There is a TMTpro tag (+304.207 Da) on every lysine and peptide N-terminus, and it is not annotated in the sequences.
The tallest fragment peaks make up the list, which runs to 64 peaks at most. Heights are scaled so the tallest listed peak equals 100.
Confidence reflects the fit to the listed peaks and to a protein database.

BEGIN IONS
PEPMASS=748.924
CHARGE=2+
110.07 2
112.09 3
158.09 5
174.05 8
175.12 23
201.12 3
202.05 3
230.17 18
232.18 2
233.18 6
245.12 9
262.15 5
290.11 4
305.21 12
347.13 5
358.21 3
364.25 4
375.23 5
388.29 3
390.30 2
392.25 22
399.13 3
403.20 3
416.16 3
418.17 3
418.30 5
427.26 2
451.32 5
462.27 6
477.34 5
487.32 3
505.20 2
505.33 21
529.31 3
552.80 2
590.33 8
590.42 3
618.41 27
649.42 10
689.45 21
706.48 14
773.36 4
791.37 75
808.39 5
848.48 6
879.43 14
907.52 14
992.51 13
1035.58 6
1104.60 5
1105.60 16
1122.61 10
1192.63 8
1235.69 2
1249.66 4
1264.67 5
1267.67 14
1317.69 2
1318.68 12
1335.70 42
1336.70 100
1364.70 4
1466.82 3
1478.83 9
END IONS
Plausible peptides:
- SLLAW(diox)QSLSR [90%]
Mods: dioxidation on W5
Monoisotopic mass: 1495.8319 Da
Share of listed intensity explained: 55%
Bond coverage: 9 of 9
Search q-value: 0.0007
Taxon: Mus musculus
Order taken from the database: none
Assigned peaks:
| m/z | ion |
|---|---|
| 791.37 | y6-17 |
| 618.41 | b3 |
| 175.12 | y1 |
| 392.25 | b1 |
| 689.45 | b4 |
| 505.33 | b2 |
| 1105.60 | y9 |
| 879.43 | y7 |
| 907.52 | b5 |
| 992.51 | y8 |
| 305.21 | intact tag |
| 1122.61 | b7 |
| 245.12 | y2-17 |
| 590.33 | y5 |
| 462.27 | y4 |
| 1035.58 | b6 |
| 1104.60 | b7-18 |
| 347.13 | int(W(diox)Q) |
| 158.09 | y1-17 |
| 808.39 | y6 |
| 262.15 | y2 |
| 477.34 | a2 |
| 375.23 | y3 |
| 290.11 | int(AW(diox)) |
| 364.25 | a1 |
| 358.21 | y3-17 |
| 590.42 | a3 |
| 487.32 | b2-18 |
| 418.17 | int(AW(diox)Q) |
| 201.12 | int(SL) |
| 112.09 | imm R-17 |
| 403.20 | int(LAW(diox)) |
| 1235.69 | b8 |
| 505.20 | int(AW(diox)QS) |

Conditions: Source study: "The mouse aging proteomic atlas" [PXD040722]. The material is from Mus musculus. Recorded for this sample: strain: C57BL/6J; genotype: wild type; mixed in run: ages 6, 15, 24 and 30 months. Enzymatic digestion was performed using trypsin. Instrument | Orbitrap Fusion Lumos.